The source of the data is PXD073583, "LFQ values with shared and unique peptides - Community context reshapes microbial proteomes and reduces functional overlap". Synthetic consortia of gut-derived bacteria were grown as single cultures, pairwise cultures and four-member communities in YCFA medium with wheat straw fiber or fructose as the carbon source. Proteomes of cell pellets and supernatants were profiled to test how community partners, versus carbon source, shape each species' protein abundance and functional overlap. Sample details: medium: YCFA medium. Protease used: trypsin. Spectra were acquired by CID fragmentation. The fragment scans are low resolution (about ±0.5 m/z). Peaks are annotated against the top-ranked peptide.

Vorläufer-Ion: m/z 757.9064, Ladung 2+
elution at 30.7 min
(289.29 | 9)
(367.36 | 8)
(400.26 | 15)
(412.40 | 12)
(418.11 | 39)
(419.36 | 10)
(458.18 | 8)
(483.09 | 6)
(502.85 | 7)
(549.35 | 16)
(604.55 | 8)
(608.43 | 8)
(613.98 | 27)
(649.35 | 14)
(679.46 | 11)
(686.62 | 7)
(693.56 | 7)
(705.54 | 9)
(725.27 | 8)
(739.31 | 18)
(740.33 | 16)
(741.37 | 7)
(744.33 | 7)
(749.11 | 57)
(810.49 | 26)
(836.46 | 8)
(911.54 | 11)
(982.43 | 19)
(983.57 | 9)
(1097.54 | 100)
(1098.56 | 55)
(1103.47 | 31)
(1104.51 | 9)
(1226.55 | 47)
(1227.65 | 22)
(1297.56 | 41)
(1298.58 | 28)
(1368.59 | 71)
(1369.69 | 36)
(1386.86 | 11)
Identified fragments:
y3	289.29
y4	418.11
y7	705.54
y8	836.46
y11	1103.47
y13++	686.62
b4	412.40
b6	608.43
b7	679.46
b8	810.49
b9	911.54
b10	982.43
b11	1097.54
b11++	549.35
b12	1226.55
b12++	613.98
b13	1297.56
b13++	649.35
b14	1368.59
y4-H2O	400.26
p-H2O++	749.11
b10 isotope	983.57
b11 isotope	1098.56
y11 isotope	1104.51
b12 isotope	1227.65
b13 isotope	1298.58
b14 isotope	1369.69
Leading candidate: AAIRPVAMTADEAAK
Certainty: confident, 99%
Other candidates: n/a
Modified residues: none | Elemental formula: C64H111N19O21S | Calculated monoisotopic mass: 1513.7923 Da | Precursor mass error: +3.9 ppm | Share of listed intensity explained: 86% | Cleavages seen: 11 of 14 | Neutral mass: 1513.798 Da | Peptide ends: one end was not made by the enzyme | Stretches of unproven order: I3-R4, P5-V6